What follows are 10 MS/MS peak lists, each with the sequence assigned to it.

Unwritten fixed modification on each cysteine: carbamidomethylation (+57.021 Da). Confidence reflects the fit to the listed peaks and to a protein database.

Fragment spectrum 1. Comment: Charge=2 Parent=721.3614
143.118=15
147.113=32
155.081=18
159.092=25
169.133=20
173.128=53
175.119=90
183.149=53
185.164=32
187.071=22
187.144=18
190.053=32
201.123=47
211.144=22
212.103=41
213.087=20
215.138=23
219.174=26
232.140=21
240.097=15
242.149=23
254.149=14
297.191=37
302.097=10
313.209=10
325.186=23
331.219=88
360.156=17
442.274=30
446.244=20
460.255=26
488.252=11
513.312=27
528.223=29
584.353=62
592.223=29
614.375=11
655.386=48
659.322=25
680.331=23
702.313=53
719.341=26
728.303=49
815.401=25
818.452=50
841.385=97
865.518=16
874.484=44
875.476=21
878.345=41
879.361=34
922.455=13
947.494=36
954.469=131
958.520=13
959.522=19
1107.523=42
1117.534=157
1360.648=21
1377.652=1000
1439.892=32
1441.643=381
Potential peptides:
1) GGPIYIITEYCR	almost certain
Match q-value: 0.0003 | Protein match: Platelet-derived growth factor receptor beta (PDGFRB, P09619) | Measured neutral mass: 1440.708 Da
Labelled peaks:
* 175.119 = y1
* 212.103 = b3
* 297.191 = a4
* 325.186 = b4
* 460.255 = a5
* 488.252 = b5
* 728.303 = y5
* 841.385 = y6
* 954.469 = y7
* 1117.534 = y8

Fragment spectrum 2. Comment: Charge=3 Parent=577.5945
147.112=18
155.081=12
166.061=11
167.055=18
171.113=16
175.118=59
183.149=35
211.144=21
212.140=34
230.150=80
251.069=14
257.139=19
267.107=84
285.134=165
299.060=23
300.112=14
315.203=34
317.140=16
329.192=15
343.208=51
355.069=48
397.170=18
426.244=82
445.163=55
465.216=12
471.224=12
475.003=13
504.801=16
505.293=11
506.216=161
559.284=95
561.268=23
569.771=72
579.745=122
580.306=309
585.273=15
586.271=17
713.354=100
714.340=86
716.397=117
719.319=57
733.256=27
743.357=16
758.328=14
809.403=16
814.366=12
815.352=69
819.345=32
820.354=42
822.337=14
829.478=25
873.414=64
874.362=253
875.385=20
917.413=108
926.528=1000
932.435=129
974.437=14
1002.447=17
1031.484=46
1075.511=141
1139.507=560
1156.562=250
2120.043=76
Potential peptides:
1) CRPNTQGPTCSEPAR	highly likely
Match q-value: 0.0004 | Protein match: Laminin subunit alpha-5 (LAMA5, O15230) | Measured neutral mass: 1729.762 Da
Labelled peaks:
* 175.118 = y1
* 300.112 = b2-NH3
* 317.140 = b2
* 343.208 = y3
* 397.170 = b3-NH3
* 559.284 = y5
* 719.319 = y6
* 814.366 = b7
* 820.354 = y7
* 917.413 = y8
* 974.437 = y9

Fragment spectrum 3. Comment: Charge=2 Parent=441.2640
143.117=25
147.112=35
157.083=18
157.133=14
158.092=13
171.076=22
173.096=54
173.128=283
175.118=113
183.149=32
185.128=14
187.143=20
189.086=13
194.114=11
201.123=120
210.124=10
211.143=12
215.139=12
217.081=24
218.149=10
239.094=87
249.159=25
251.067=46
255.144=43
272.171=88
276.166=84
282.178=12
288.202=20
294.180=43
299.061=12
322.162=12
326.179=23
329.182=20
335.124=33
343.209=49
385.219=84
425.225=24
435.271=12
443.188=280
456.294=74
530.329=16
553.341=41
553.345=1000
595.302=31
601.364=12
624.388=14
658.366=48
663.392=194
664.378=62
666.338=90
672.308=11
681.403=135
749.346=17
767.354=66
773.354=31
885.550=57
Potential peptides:
1) SLQPLAPR	almost certain
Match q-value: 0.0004 | Protein match: Major vault protein (MVP, Q14764) | Measured neutral mass: 880.513 Da
Labelled peaks:
* 157.133 = int. LA-CO
* 158.092 = y1-NH3
* 173.128 = a2
* 175.118 = y1
* 183.149 = int. PL-CO
* 185.128 = int. LA
* 201.123 = b2
* 211.143 = int. PL
* 255.144 = y2-NH3
* 272.171 = y2
* 282.178 = int. PLA
* 326.179 = y3-NH3
* 329.182 = b3
* 343.209 = y3
* 456.294 = y4
* 553.345 = y5
* 664.378 = y6-NH3
* 681.403 = y6

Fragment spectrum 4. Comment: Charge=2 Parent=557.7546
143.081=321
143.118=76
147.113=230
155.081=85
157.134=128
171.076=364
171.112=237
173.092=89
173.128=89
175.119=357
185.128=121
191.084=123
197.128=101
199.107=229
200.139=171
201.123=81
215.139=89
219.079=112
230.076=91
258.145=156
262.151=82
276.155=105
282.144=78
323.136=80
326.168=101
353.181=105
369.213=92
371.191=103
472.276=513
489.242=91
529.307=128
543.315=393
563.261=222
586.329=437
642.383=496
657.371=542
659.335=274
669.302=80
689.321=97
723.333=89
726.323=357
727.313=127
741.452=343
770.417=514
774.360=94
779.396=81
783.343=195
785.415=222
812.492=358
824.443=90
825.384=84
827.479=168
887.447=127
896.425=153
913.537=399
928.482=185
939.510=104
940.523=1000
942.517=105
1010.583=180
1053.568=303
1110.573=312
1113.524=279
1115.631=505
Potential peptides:
1) M[+15.9949]ALNMNNYK	highly likely
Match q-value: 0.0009 | Protein match: Isoform 2 of Nebulette (NEBL, O76041-2) | Measured neutral mass: 1113.495 Da
Labelled peaks:
* 147.113 = y1
* 155.081 = b2-CH4SO
* 191.084 = a2
* 219.079 = b2
* 669.302 = y5
* 783.343 = y6
* 896.425 = y7

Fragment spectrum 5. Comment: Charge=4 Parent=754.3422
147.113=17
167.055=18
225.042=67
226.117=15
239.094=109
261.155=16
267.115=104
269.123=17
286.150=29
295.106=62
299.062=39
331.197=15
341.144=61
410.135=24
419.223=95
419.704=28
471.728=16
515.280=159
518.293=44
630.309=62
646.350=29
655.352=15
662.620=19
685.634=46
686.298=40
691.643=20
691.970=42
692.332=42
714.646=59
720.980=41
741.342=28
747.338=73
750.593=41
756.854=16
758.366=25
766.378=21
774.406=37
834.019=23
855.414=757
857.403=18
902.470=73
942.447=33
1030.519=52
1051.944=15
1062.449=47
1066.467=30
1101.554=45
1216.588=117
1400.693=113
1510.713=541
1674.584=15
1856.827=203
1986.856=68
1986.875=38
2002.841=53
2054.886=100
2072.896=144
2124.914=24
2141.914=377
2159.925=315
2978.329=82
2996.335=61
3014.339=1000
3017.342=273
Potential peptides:
1) ERPGSKEEVDEDRDVDESSPQDSPPSK	almost certain
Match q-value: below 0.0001 | Protein match: Microtubule-associated protein tau (MAPT, P10636) | Measured neutral mass: 3013.340 Da
Labelled peaks:
* 147.113 = y1
* 226.117 = int. PQ
* 269.123 = b2-NH3
* 286.150 = b2
* 331.197 = y3
* 341.144 = int. PQD
* 419.704 = y8-NH3++
* 471.728 = y9++
* 515.280 = y5
* 630.309 = y6
* 655.352 = b6
* 662.620 = b17+++
* 686.298 = b12++
* 691.643 = b18+++
* 741.342 = y7-NH3
* 758.366 = y7
* 766.378 = b7-H2O
* 834.019 = b22+++
* 855.414 = y8
* 942.447 = y9
* 1856.827 = b16
* 2002.841 = y18
* 2054.886 = b18-H2O
* 2072.896 = b18
* 2141.914 = b19-H2O
* 2159.925 = b19
* 3014.339 = precursor

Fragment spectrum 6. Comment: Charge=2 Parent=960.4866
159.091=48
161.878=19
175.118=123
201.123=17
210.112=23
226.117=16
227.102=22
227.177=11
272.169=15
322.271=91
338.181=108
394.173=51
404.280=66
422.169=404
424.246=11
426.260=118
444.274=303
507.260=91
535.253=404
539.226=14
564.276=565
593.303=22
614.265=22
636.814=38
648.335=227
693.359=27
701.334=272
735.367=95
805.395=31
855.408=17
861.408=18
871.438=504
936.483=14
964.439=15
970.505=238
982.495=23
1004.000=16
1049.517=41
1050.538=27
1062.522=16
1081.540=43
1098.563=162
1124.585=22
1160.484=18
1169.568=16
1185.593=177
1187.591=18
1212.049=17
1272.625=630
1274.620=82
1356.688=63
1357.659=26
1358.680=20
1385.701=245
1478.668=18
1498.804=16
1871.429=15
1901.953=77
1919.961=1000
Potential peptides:
1) [-17.0265]-QYFLLSSQVGLHPEYR	almost certain
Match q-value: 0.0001 | Protein match: Exostosin-2 (EXT2, Q93063) | Measured neutral mass: 1918.959 Da
Labelled peaks:
* 175.118 = y1
* 201.123 = int. LS
* 227.102 = int. PE
* 338.181 = y2
* 394.173 = a3
* 422.169 = b3
* 507.260 = a4
* 535.253 = b4
* 564.276 = y4
* 593.303 = y10++
* 636.814 = y11++
* 648.335 = b5
* 693.359 = y12++
* 701.334 = y5
* 735.367 = b6
* 871.438 = y7
* 970.505 = y8
* 1049.517 = b9
* 1081.540 = y9-NH3
* 1098.563 = y9
* 1185.593 = y10
* 1272.625 = y11
* 1356.688 = b12
* 1385.701 = y12
* 1498.804 = y13
* 1919.961 = precursor

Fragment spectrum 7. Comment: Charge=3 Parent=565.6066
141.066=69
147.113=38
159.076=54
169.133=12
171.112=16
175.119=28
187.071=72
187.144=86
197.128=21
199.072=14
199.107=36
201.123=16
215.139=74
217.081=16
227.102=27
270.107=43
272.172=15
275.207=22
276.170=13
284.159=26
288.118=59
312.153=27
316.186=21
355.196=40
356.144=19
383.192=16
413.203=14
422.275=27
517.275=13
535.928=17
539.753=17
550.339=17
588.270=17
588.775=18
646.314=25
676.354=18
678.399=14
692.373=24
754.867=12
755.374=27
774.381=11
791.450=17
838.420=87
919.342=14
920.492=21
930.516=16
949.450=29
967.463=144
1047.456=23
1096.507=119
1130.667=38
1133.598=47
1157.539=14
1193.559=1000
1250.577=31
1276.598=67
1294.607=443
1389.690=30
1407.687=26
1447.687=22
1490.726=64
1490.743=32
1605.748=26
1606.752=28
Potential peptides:
1) ADTLTPEECQQFKK	almost certain
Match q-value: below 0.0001 | Protein match: Septin-7 (SEPTIN7, Q16181) | Measured neutral mass: 1693.798 Da
Labelled peaks:
* 147.113 = y1
* 159.076 = a2
* 171.112 = int. TP-CO
* 187.071 = b2
* 187.144 = int. TL-CO
* 197.128 = int. TL-H2O
* 199.072 = int. DT-H2O
* 199.107 = int. TP
* 215.139 = int. TL
* 217.081 = int. DT
* 227.102 = int. PE
* 270.107 = b3-H2O
* 275.207 = y2
* 276.170 = int. FK
* 288.118 = b3
* 316.186 = int. TLT
* 356.144 = int. PEE
* 383.192 = b4-H2O
* 422.275 = y3
* 539.753 = y8-H2O++
* 550.339 = y4
* 588.775 = y9-NH3++
* 678.399 = y5
* 754.867 = y12++
* 838.420 = y6
* 949.450 = y7-H2O
* 967.463 = y7
* 1096.507 = y8
* 1193.559 = y9
* 1276.598 = y10-H2O
* 1294.607 = y10
* 1389.690 = y11-H2O
* 1407.687 = y11
* 1490.726 = y12-H2O
* 1605.748 = y13-H2O
* 1606.752 = y13-NH3

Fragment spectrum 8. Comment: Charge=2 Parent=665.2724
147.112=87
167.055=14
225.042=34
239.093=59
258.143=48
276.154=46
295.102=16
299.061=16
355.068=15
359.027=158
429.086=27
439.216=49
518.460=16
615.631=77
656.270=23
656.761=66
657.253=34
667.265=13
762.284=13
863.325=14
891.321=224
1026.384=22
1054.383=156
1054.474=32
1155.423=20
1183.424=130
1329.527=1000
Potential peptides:
1) CDRDNTEYEK	almost certain
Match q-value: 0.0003 | Protein match: Exostosin-1 (EXT1, Q16394) | Measured neutral mass: 1328.530 Da
Labelled peaks:
* 147.112 = y1
* 258.143 = y2-H2O
* 276.154 = y2
* 439.216 = y3
* 656.270 = precursor-H2O++
* 656.761 = precursor-NH3++
* 762.284 = b6
* 863.325 = a7
* 891.321 = b7
* 1026.384 = a8
* 1054.383 = b8
* 1054.474 = y8
* 1155.423 = a9
* 1183.424 = b9
* 1329.527 = precursor

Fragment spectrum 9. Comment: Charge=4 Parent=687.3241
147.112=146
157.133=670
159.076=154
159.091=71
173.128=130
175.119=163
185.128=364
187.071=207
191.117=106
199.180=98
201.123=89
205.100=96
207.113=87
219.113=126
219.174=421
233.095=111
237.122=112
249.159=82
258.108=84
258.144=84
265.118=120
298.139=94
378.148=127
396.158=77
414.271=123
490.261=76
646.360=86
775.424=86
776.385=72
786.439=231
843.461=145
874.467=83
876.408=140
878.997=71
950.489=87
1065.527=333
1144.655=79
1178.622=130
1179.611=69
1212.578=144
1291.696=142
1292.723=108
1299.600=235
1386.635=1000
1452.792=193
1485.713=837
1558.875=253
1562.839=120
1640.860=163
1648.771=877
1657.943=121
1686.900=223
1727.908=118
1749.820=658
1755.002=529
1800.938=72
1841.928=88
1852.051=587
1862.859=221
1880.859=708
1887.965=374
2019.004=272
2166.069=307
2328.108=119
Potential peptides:
1) DAAYCFMSDHYLEVLREPAVFGR	highly likely
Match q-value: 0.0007 | Protein match: Kelch repeat and BTB domain-containing protein 11 (KBTBD11, O94819) | Measured neutral mass: 2745.267 Da
Labelled peaks:
* 159.076 = a2
* 175.119 = y1
* 187.071 = b2
* 258.108 = b3
* 646.360 = y6
* 843.461 = y14++
* 1800.938 = y15
* 1887.965 = y16
* 2019.004 = y17
* 2166.069 = y18

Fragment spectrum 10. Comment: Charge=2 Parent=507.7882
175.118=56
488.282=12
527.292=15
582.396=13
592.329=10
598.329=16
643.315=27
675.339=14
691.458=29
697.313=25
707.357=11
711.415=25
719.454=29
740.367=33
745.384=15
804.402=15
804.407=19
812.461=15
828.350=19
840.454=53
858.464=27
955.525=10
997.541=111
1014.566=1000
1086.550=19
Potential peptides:
1) RLQEALER	highly likely
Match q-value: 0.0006 | Protein match: Caldesmon (CALD1, Q05682) | Measured neutral mass: 1013.562 Da
Labelled peaks:
* 175.118 = y1
* 488.282 = y4
* 527.292 = b4
* 598.329 = b5
* 711.415 = b6
* 745.384 = y6
* 812.461 = a7
* 840.454 = b7
* 858.464 = y7
* 1014.566 = precursor

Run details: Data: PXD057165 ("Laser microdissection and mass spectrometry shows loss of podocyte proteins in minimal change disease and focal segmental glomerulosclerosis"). The sample comes from Homo sapiens. The proteins had been digested by trypsin. Instrument for these spectra: Q Exactive.